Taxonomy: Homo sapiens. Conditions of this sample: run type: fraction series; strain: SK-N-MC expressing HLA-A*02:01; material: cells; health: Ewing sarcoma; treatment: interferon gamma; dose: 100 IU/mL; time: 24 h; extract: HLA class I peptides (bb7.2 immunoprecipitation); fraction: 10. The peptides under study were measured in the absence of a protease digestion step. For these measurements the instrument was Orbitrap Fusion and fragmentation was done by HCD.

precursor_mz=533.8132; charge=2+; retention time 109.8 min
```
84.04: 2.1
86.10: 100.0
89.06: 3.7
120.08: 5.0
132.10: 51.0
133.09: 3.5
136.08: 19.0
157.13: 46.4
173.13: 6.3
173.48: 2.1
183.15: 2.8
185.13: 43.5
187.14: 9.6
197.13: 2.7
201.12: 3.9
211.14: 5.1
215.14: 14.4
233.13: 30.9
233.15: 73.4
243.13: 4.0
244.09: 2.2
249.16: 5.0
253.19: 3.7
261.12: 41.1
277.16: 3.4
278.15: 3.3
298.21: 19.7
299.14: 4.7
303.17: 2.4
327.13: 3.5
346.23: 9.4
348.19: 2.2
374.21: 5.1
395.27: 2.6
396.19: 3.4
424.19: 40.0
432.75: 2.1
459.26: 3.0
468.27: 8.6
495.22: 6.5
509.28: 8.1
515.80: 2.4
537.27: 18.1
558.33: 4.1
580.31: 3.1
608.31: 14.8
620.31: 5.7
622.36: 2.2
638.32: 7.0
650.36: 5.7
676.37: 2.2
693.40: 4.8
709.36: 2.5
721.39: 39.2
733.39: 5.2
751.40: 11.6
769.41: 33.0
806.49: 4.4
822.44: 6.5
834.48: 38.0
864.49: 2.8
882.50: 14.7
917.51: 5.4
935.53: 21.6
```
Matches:
1) AILPYYITL | confident, 99%
Modified residues: none | Monoisotopic mass: 1065.6110 Da | Error: +0.8 ppm | Share of listed intensity explained: 83% | Backbone bonds with an ion: 7 of 8 | Measured neutral mass: 1065.612 Da | Order taken from the database: A1-I2
Explained peaks:
```
84.04: 2.1 <n/a>
86.10: 100.0 <immonium L/I>
89.06: 3.7 <n/a>
120.08: 5.0 <n/a>
132.10: 51.0 <y1>
133.09: 3.5 <n/a>
136.08: 19.0 <immonium Y>
157.13: 46.4 <a2>
173.13: 6.3 <n/a>
173.48: 2.1 <n/a>
183.15: 2.8 <int. LP-CO>
185.13: 43.5 <b2>
187.14: 9.6 <n/a>
197.13: 2.7 <n/a>
201.12: 3.9 <n/a>
211.14: 5.1 <int. LP>
215.14: 14.4 <y2-H2O>
233.13: 30.9 <int. PY-CO>
233.15: 73.4 <y2>
243.13: 4.0 <n/a>
244.09: 2.2 <n/a>
249.16: 5.0 <int. YI-CO>
253.19: 3.7 <n/a>
261.12: 41.1 <int. PY>
277.16: 3.4 <int. YI>
278.15: 3.3 <n/a>
298.21: 19.7 <b3>
299.14: 4.7 <int. YY-CO>
303.17: 2.4 <n/a>
327.13: 3.5 <int. YY>
346.23: 9.4 <y3>
348.19: 2.2 <n/a>
374.21: 5.1 <int. LPY>
395.27: 2.6 <b4>
396.19: 3.4 <n/a>
424.19: 40.0 <int. PYY>
432.75: 2.1 <n/a>
459.26: 3.0 <n/a>
468.27: 8.6 <n/a>
495.22: 6.5 <n/a>
509.28: 8.1 <n/a>
515.80: 2.4 <n/a>
537.27: 18.1 <int. LPYY>
558.33: 4.1 <b5>
580.31: 3.1 <n/a>
608.31: 14.8 <n/a>
620.31: 5.7 <n/a>
622.36: 2.2 <n/a>
638.32: 7.0 <int. PYYIT>
650.36: 5.7 <n/a>
676.37: 2.2 <n/a>
693.40: 4.8 <a6>
709.36: 2.5 <n/a>
721.39: 39.2 <b6>
733.39: 5.2 <n/a>
751.40: 11.6 <y6-H2O>
769.41: 33.0 <y6>
806.49: 4.4 <n/a>
822.44: 6.5 <n/a>
834.48: 38.0 <b7>
864.49: 2.8 <y7-H2O>
882.50: 14.7 <y7>
917.51: 5.4 <b8-H2O>
935.53: 21.6 <b8>
```